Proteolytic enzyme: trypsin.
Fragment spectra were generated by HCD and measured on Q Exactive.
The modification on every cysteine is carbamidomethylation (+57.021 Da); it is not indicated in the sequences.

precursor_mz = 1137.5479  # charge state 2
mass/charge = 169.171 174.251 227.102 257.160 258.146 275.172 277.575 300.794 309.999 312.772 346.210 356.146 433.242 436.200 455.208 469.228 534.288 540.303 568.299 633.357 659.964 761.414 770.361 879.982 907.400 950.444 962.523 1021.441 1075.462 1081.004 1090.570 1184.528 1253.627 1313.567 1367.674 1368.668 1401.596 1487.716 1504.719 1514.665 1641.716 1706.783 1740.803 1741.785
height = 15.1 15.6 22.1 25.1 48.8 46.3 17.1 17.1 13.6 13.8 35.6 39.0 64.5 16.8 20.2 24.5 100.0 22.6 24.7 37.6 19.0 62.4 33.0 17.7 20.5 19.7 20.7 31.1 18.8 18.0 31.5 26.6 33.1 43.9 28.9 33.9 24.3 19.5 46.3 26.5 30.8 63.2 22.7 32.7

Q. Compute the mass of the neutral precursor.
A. First m/z − 1.00728, then × 2: 2273.081 Da.

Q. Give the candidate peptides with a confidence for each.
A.
#1 IPEEVSDHNYESIQVTSAQK (99%)

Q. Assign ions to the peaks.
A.
275.172 y(2) +QK
346.210 y(3) +A
433.242 y(4) +S
534.288 y(5) +T
633.357 y(6) +V
761.414 y(7) +Q
1090.570 y(10) +ESI
1253.627 y(11) +Y
1367.674 y(12) +N
1504.719 y(13) +H
1706.783 y(15) +SD
1081.004 y(19)++
469.228 b(4)
568.299 b(5) +V
770.361 b(7) +SD
907.400 b(8) +H
1021.441 b(9) +N
1184.528 b(10) +Y
1313.567 b(11) +E
1641.716 b(14) +SIQ
1740.803 b(15) +V
257.160 y(2)-H2O
258.146 y(2)-NH3
1487.716 y(13)-NH3
540.303 a(5)
227.102 internal PE
356.146 internal PEE
1368.668 y(12) 13C

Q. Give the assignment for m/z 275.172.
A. At m/z 275.172 the ion is y(2), which denotes the last 2 residues (QK), charge 1+.